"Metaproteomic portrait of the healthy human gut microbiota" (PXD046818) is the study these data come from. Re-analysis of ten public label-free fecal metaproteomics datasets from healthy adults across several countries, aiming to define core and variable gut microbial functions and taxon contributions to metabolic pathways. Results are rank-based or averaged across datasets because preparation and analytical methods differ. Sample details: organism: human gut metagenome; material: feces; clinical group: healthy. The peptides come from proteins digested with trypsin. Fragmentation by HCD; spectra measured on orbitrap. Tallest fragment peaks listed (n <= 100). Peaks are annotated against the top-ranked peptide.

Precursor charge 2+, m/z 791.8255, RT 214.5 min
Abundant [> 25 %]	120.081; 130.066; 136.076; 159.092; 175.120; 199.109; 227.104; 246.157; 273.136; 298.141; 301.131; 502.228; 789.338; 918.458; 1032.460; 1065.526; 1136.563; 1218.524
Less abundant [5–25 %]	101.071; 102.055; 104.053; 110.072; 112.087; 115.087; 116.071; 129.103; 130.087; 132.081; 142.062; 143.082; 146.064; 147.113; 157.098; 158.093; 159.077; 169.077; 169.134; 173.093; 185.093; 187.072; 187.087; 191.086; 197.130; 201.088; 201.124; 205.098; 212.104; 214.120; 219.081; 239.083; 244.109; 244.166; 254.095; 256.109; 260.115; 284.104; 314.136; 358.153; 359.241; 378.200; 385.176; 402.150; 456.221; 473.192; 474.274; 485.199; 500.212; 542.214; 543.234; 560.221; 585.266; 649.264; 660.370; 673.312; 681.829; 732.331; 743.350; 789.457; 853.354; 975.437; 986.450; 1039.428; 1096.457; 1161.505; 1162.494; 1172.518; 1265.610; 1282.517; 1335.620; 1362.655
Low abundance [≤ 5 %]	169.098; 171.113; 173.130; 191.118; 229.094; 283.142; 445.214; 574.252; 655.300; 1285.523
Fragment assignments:
m/z 102.055: imm(E)
m/z 104.053: imm(M)
m/z 112.087: imm(R-17)
m/z 120.081: imm(F)
m/z 158.093: y1-17
m/z 159.092: imm(W)
m/z 175.120: y1
m/z 273.136: a2
m/z 284.104: b2-17
m/z 301.131: b2
m/z 358.153: b3
m/z 485.199: y4-17
m/z 502.228: y4
m/z 585.266: y5-64
m/z 649.264: y5
m/z 732.331: y6-64
m/z 853.354: y7
m/z 975.437: y8-64
m/z 1032.460: y9-64
m/z 1039.428: y8
m/z 1096.457: y9
m/z 1161.505: y10-64
m/z 1218.524: y11-64
m/z 1282.517: y11
Call: NWGEGWGFM[+15.9949]PS[+27.9949]DR
Estimated probability: 0.85
Modified residues: oxidation on M9 and formylation on S11; Chemical formula: C70H91N19O22S; Theoretical neutral mass: 1581.6307 Da; Precursor mass error: +3.6 ppm; Intensity explained: 38%; Neutral mass: 1581.636 Da; Stretches of unproven order: N1-W2, G7-F8, P10-D12